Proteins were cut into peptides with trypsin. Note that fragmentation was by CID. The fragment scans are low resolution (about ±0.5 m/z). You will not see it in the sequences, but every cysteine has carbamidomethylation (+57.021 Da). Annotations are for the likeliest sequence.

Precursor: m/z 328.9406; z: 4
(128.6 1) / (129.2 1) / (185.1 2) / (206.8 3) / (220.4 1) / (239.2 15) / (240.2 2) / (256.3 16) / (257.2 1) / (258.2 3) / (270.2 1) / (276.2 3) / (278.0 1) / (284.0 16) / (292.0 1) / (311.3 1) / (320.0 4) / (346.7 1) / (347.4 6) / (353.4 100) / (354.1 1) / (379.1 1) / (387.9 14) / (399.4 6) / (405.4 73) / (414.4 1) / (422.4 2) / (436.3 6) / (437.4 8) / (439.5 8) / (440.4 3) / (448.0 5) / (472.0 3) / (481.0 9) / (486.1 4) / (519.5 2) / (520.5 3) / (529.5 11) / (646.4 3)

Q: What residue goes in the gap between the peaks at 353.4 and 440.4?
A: The difference is 87.0, which corresponds to serine (S), residue mass 87.0.

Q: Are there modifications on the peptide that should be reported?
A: Negative.

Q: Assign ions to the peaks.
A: 353.4 [b3], 405.4 [y10^3+], 256.3 [b2], 239.2 [b2-NH3], 387.9 [y6^2+], 529.5 [y9^2+], 481.0 [y8^2+], 439.5 [b8^2+], 437.4 [y7^2+], 436.3 [y3], 472.0 [y8-H2O^2+], 646.4 [y5], 276.2 [y2], 258.2 [y2-H2O], 520.5 [y9-H2O^2+], 440.4 [b4], 519.5 [b9^2+]

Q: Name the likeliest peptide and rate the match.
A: VRPSVKPICEK [high, 99%]

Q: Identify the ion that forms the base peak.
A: Ion b3 is the peak at m/z 353.4: the first 3 residues (VRP), charge 1+.

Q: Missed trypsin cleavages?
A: No site was missed.